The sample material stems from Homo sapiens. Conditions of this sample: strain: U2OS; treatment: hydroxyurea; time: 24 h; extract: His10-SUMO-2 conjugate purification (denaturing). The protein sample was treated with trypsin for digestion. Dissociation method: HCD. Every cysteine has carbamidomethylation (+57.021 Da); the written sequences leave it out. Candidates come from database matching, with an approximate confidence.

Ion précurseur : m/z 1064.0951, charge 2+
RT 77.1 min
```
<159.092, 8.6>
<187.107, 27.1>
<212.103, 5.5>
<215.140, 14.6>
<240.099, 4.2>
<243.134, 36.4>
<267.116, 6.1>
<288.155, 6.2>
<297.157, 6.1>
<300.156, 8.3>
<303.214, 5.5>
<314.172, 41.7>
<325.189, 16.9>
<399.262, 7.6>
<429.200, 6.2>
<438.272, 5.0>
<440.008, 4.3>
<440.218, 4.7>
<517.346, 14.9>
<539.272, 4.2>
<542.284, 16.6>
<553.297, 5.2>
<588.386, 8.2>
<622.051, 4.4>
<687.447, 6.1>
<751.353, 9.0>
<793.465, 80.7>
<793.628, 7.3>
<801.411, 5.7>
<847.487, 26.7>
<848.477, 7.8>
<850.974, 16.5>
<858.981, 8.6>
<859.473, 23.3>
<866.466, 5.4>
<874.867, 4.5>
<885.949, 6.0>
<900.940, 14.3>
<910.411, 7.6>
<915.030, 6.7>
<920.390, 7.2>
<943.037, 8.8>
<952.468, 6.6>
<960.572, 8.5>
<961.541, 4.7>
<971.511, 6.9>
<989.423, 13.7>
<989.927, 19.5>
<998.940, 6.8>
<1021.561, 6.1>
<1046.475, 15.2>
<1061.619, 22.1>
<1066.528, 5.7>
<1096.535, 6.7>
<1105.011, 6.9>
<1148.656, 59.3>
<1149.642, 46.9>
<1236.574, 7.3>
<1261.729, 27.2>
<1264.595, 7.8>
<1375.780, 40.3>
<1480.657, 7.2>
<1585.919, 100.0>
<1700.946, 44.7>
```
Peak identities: 303.21 [y2 +RK]; 517.35 [y4 +TI]; 588.39 [y5 +A]; 687.45 [y6 +V]; 847.49 [y7 +C]; 960.57 [y8 +I]; 1061.62 [y9 +T]; 1148.66 [y10 +S]; 1261.73 [y11 +L]; 1375.78 [y12 +N]; 1585.92 [y14 +PL]; 793.47 [y14++]; 1700.95 [y15 +D]; 850.97 [y15++]; 943.04 [y17++ +AI]; 243.13 [b2 +LE]; 314.17 [b3 +A]; 542.28 [b5 +ID]; 866.47 [b8 +PLN]; 961.54 [b9-H2O]; 215.14 [a2]; 300.16 [int AID]; 325.19 [int PLN]; 429.20 [int EAID]; 438.27 [int PLNL]; 440.22 [int DPLN]
Proposed sequence: LEAIDPLNLSTICVATIRK (near certain, 99%)
PTMs: only the fixed ones; Molecular formula: C93H163N25O29S; Share of listed intensity explained: 64%; Protein: MBT domain-containing protein 1 (MBTD1, Q05BQ5); Neutral mass: 2126.176 Da